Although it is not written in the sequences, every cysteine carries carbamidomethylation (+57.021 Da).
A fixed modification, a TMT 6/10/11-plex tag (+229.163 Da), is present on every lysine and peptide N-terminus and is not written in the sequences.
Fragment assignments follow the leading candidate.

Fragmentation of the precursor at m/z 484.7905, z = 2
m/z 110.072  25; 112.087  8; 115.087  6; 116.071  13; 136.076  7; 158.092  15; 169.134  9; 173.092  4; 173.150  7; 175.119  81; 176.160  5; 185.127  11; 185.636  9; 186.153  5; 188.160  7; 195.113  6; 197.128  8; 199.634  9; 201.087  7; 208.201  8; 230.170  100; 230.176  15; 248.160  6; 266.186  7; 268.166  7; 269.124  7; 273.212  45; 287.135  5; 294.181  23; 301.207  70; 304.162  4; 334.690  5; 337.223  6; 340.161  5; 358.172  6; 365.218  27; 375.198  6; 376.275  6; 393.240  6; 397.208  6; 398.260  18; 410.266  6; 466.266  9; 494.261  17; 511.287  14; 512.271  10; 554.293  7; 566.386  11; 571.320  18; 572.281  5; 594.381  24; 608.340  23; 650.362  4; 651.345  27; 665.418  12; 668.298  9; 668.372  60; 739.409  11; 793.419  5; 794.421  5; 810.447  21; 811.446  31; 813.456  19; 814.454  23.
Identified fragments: 175.12 = y1 | 304.16 = y2 | 375.20 = y3 | 571.32 = y5 | 668.37 = y6 | 334.69 = y6++ | 301.21 = b1 | 398.26 = b2 | 594.38 = b4 | 665.42 = b5 | 158.09 = y1-NH3 | 287.14 = y2-NH3 | 358.17 = y3-NH3 | 554.29 = y5-NH3 | 650.36 = y6-H2O | 651.35 = y6-NH3 | 273.21 = a1 | 566.39 = a4 | 169.13 = int PV-CO | 173.09 = int AE-CO | 195.11 = int PP | 197.13 = int PV | 201.09 = int AE | 268.17 = int PVA | 294.18 = int PPV | 365.22 = int PPVA | 397.21 = int PVAE | 494.26 = int PPVAE | 112.09 = immonium R-NH3 | 230.17 = whole tag
Hits:
1. APPVAER: 0.99
PTMs: only the fixed ones | Calculated mass: 967.5654 Da | Precursor error: +1.1 ppm | Intensity explained: 64% | Bond coverage: 5 of 6 | Order taken from the database: P3-V4

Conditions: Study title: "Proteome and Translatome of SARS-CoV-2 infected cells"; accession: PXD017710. This one is from Homo sapiens. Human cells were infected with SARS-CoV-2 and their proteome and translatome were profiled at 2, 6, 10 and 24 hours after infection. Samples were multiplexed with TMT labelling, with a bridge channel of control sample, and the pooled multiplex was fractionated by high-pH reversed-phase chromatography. Experimental condition: run type: fraction series; material: cells; fraction: 2. Cleaved with trypsin. Fragmentation: HCD; instrument: Q Exactive HF.